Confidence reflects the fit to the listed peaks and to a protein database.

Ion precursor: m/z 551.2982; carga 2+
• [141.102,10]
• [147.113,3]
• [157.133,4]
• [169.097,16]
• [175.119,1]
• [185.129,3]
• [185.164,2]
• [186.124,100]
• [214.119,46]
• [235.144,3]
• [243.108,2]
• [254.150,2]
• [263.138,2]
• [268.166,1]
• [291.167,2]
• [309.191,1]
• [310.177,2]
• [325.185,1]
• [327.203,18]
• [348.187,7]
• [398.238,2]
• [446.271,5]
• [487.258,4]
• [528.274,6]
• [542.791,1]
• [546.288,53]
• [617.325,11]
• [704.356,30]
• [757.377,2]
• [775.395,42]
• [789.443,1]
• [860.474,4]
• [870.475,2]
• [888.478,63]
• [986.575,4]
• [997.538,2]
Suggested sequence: NVLASAPTGSGK
Confidence: 99%
Modifications: none
Molecular formula: C46H80N14O17
Monoisotopic mass: 1100.5826 Da
Share of listed intensity explained: 92%
Neutral mass: 1100.582 Da
Residues whose order the peaks leave open: N1-V2, P7-T8, S10-G11
Ion assignments: a2 (186.12), y10 (888.48), y6 (546.29), b2 (214.12), y9 (775.40), y8 (704.36), b3 (327.20), int(AP) (169.10), y7 (617.33), int(AP-CO) (141.10), y4 (348.19), y6-H2O (528.27), int(LA-CO) (157.13), y1 (147.11), int(LA) (185.13), y9-H2O (757.38), y10-H2O (870.48), y3 (291.17), b3-NH3 (310.18), b4 (398.24), b3-H2O (309.19)

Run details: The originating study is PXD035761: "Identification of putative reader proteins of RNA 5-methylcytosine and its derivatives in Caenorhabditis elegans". Species sampled: Caenorhabditis elegans. Conditions of this sample: material: whole worm lysate, RNA bait pulldown; time: gravid adult; medium: NGM plates with E. coli HB101. Protease: trypsin. Acquired on Q Exactive. These are deconvoluted peaks, so an ion of higher charge, the precursor included, can appear at its 1+ m/z.